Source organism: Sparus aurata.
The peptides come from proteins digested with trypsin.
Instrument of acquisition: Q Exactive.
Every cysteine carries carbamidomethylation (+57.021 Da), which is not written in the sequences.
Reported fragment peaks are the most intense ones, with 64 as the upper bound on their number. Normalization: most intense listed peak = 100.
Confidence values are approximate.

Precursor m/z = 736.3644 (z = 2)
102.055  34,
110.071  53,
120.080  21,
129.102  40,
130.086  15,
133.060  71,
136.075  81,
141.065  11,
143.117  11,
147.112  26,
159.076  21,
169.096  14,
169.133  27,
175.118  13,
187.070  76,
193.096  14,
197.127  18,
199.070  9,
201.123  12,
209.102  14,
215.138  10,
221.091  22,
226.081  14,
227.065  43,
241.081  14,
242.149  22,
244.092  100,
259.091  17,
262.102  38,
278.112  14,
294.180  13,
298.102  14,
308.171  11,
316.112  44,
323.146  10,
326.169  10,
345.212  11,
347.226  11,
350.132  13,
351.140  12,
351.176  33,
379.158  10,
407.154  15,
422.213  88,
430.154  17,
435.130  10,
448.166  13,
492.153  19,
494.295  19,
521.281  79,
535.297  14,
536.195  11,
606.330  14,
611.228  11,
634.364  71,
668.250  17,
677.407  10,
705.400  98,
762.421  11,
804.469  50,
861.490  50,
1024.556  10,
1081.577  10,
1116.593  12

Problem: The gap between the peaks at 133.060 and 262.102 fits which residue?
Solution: Observed 129.042, residue mass 129.043, matched to glutamate (E).

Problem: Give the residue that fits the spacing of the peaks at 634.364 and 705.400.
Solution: The distance between the peaks is 71.036, which fits the residue mass of alanine (A), 71.037.

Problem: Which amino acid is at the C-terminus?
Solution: It is asparagine (N).

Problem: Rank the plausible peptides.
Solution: VNHAVLAVGYGEEN (prob. 99%)

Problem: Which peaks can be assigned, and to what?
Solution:
m/z 133.060: y1
m/z 262.102: y2
m/z 448.166: y4
m/z 611.228: y5
m/z 668.250: y6
m/z 351.176: b3
m/z 422.213: b4
m/z 521.281: b5
m/z 634.364: b6
m/z 705.400: b7
m/z 804.469: b8
m/z 861.490: b9
m/z 1024.556: b10
m/z 1081.577: b11
m/z 244.092: y2-H2O
m/z 430.154: y4-H2O
m/z 677.407: a7
m/z 159.076: int(GE-CO)
m/z 187.070: int(GE)
m/z 193.096: int(GY-CO)
m/z 209.102: int(HA)
m/z 221.091: int(GY)
m/z 241.081: int(EE-H2O)
m/z 259.091: int(EE)
m/z 278.112: int(GYG)
m/z 298.102: int(GEE-H2O)
m/z 308.171: int(HAV)
m/z 316.112: int(GEE)
m/z 323.146: int(NHA)
m/z 350.132: int(YGE)
m/z 407.154: int(GYGE)
m/z 102.055: immonium E
m/z 110.071: immonium H
m/z 136.075: immonium Y

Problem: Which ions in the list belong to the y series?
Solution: y1, y2, y4, y5 and y6.

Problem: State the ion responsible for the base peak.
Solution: The ion y2-H2O gives the peak at m/z 244.092; it corresponds to the last 2 residues (EN), charge 1+ after loss of water.